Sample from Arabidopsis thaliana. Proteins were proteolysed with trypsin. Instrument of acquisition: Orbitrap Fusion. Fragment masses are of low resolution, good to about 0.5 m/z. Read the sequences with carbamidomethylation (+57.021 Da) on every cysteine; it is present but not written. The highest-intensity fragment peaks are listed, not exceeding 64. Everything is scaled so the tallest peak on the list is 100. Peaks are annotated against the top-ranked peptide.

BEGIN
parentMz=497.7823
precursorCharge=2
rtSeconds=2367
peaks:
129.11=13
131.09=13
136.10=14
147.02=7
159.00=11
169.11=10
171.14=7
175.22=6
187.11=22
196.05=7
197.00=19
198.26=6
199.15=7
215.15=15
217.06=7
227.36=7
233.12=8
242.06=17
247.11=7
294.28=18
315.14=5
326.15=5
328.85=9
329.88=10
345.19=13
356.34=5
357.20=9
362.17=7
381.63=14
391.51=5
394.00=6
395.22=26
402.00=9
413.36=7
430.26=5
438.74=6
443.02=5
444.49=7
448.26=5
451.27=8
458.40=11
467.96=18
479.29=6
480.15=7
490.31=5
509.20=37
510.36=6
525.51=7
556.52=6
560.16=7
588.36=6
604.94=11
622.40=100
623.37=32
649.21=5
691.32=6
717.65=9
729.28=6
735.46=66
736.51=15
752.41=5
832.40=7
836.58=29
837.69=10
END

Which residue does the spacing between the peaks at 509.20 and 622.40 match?
The observed gap, 113.20, agrees with the residue mass of leucine or isoleucine (L/I), 113.08.

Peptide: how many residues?
9 residues.

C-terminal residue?
K, lysine.

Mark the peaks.
y5+: 622.40
y6+: 735.46
y4+: 509.20
y5+ iso1: 623.37
y7+: 836.58
y3+: 395.22
y2+: 294.28
b3-H2O+: 242.06
y6+ iso1: 736.51
y1-H2O+: 129.11
a4+: 345.19
a2+: 131.09
b2+: 159.00
y7+ iso1: 837.69
y1+: 147.02
y4+ iso1: 510.36

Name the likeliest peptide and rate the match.
ASTIINTFK
Certainty: confident, 99%
Close rivals: none

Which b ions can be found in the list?
b2.